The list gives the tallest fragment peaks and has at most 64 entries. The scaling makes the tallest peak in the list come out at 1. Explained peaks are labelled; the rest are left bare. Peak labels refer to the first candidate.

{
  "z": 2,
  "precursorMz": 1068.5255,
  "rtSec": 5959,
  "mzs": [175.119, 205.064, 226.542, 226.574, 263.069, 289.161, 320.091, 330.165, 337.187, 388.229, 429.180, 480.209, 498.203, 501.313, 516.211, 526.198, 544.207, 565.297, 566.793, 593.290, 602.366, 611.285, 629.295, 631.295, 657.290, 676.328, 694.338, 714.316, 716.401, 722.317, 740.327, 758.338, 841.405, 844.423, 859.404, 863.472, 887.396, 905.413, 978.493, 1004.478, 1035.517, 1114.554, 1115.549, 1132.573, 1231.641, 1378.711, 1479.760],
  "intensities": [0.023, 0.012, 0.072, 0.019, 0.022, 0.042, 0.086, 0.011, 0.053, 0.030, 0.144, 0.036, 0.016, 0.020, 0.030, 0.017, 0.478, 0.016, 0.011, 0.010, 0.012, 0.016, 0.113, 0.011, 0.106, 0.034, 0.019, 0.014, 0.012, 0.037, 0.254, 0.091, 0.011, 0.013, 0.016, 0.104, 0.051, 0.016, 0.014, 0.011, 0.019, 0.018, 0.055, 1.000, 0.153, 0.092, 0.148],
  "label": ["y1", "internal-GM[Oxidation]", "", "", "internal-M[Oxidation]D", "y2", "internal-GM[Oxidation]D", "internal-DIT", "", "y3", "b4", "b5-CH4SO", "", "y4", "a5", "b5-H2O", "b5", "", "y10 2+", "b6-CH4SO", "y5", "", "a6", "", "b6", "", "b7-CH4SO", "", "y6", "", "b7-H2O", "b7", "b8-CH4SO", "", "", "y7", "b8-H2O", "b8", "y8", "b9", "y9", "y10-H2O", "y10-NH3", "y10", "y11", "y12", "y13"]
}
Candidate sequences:
  [Gln->pyro-Glu]-QLGM[Oxidation]DITFVPGDFNTLVNR | near certain
Mods: cyclisation to pyroglutamate on the N-terminus and oxidation on M4
Error: +0.3 ppm
Protein match: Peptide/nickel transport system substrate-binding protein (SAMN02745226_00411, A0A1M7S0N2)
Observed mass: 2135.036 Da

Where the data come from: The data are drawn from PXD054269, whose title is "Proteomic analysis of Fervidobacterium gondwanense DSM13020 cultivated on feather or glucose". Source organism: Fervidobacterium gondwanense DSM 13020. Recorded for this sample: strain: DSM 13020; genome: CP126501. Digested with trypsin. Instrument: Orbitrap Exploris 480.